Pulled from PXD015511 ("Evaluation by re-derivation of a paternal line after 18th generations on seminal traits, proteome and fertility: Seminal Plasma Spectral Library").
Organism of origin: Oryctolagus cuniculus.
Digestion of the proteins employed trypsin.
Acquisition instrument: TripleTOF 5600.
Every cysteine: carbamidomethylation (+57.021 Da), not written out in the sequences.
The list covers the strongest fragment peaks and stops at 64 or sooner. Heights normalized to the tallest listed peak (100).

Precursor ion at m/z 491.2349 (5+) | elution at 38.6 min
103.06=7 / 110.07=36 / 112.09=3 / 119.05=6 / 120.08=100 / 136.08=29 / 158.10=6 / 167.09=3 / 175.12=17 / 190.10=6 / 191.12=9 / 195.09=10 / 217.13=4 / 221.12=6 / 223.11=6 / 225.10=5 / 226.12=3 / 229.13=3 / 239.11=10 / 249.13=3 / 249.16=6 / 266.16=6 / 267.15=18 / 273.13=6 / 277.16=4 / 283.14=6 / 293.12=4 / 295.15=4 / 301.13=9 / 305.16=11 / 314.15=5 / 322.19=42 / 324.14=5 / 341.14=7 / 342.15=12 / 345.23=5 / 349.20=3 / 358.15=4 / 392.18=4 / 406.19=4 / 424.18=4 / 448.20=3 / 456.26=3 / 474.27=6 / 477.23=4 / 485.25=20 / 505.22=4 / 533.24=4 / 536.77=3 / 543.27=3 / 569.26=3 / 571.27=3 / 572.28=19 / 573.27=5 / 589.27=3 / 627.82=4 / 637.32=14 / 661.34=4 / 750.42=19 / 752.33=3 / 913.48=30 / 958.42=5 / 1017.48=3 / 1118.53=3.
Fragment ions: 175.12: y1 +R, 322.19: y2 +F, 485.25: y3 +Y, 572.28: y4 +S, 221.12: b5^3+, 158.10: y1-NH3, 305.16: y2-NH3, 267.15: a2, 225.10: int HS, 239.11: int TH, 266.16: int HK, 273.13: int YH-CO, 301.13: int YH, 448.20: int FYH, 752.33: int PQDTFY, 110.07: imm(H), 112.09: imm(R-NH3), 120.08: imm(F), 136.08: imm(Y)
Proposed peptide: FFTHKPQDTFYHSPFSYFR
Chance of being right: 90%
Mods: none; Calculated monoisotopic mass: 2451.1437 Da; Matched intensity: 58%; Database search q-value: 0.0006; Source protein: Clusterin (CLU, Q9XSC5); Location: 194-212; Organism: Oryctolagus cuniculus